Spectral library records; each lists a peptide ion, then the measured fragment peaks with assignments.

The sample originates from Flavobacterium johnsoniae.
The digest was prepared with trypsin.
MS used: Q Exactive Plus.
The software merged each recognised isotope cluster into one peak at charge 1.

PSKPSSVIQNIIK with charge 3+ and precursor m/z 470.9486
101.071 20 imm. Q
110.071 24
115.087 11
120.047 11
120.081 90
129.102 100 y1-H2O
130.086 57 y1-NH3
133.060 20
136.075 45
143.117 37
147.113 42 y1
159.113 16
173.128 34
217.979 12
225.124 13
235.107 19
260.196 23 y2
313.187 13 b3
335.237 59
356.191 49 internal IQN
358.251 27
379.189 12
381.830 12
384.863 14
480.784 15
487.321 28 y4
615.382 46 y5
655.375 66 a7
683.371 25 b7
728.465 59 y6
Confidence: secure

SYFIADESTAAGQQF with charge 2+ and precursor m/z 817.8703
120.081 92 imm. F
129.065 10 internal AG
129.102 22
133.061 6
136.076 39 imm. Y
137.279 5
138.091 9
143.081 5 internal AA
148.663 5
155.117 7
166.086 25 y1
168.054 5
169.061 9
170.425 5
186.088 36 internal GQ
197.128 5
215.139 8
215.200 5
223.107 65 a2
231.112 10
233.165 18 internal FI-CO
239.093 6
240.097 23
251.102 85 b2
257.125 26 internal QQ
261.157 12 internal FI
276.134 66 y2-H2O
277.116 48 y2-NH3
294.144 51 y2
297.119 6
299.060 37
311.136 9 internal YF
314.147 14 internal GQQ
353.148 11
355.070 44
357.067 23
371.154 8
380.160 7 b3-H2O
385.182 6 internal AGQQ
388.148 6
398.170 100 b3
429.207 7
440.391 5
442.202 5
444.190 9
462.197 8 y4-NH3
494.253 6
511.256 7 b4
550.266 11 y5
551.082 6
575.234 7
577.263 7
621.294 7 y6
646.267 10
710.390 6
882.354 9
935.494 7
Confidence: secure

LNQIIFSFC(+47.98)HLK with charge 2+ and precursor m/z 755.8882
173.128 4
183.113 6
185.165 3
187.107 3
187.145 6
197.128 3
199.180 10 internal II-CO
200.139 8 a2
211.107 5 b2-NH3
214.155 5 internal QI-CO
226.061 9
226.081 3
227.176 8 internal II
228.134 25 b2
242.150 7 internal QI
243.108 11 internal NQ
260.197 13 y2
279.170 4
294.180 3
297.153 3
328.192 3 a3
333.213 3
339.167 9 b3-NH3
356.193 74 b3
397.255 28 y3
407.225 9
424.255 9
441.176 3
441.285 3
452.249 4 b4-NH3
458.189 4
465.211 3 y7 2+
465.280 5
469.278 31 b4
504.318 3
523.159 4 internal SFC(+47.98)H
548.247 19 y4
577.336 9
590.676 3
670.225 13
694.330 5
695.321 29 y5
765.331 4 y6-NH3
781.341 3
782.348 33 y6
783.330 37
792.419 5
847.454 4
919.492 7
920.474 9
929.420 100 y7
944.479 5
945.481 6
961.502 13
995.483 4
1025.517 3
1042.499 61 y8
1155.582 12 y9
1266.650 6
1420.191 4
1439.887 4
1499.701 5
1510.895 49
1832.533 3
Confidence: probable

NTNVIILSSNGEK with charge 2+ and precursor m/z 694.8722
99.056 15
110.071 18
121.817 15
129.102 30 y1-H2O
136.076 21
147.112 15 y1
214.118 19 internal NV
216.097 100 b2
224.970 18
385.630 16
429.207 33 b4
448.128 18
449.082 18
542.302 18 b5
547.312 30
621.282 69 y6
734.372 22 y7
847.445 99 y8
893.866 19
925.503 19 b9-NH3
960.528 88 y9
Confidence: secure